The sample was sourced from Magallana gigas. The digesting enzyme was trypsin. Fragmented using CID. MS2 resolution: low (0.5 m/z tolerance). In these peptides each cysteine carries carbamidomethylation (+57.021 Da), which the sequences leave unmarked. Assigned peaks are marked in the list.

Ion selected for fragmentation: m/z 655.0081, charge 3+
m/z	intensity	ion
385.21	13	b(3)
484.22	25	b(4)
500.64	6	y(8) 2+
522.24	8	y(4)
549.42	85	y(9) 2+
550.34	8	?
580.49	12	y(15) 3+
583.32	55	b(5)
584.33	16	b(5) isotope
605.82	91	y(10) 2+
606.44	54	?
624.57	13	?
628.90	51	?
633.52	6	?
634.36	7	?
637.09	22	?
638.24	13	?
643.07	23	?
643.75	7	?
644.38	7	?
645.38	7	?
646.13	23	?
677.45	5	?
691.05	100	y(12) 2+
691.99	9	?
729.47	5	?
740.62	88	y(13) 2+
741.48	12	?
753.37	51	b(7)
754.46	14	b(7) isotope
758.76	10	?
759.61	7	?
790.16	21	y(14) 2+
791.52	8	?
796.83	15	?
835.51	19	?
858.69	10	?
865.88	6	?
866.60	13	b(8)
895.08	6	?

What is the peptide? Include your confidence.
[-17.0265]-QLCVVAVLPHILDCQSK
P(correct): 99%

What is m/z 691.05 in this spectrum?
m/z 691.05 is identified as y(12) 2+, representing the last 12 residues (AVLPHILDCQSK), charge 2+.

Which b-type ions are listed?
b3, b4, b5, b7 and b8.

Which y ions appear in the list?
y4, y8, y9, y10, y12, y13, y14 and y15.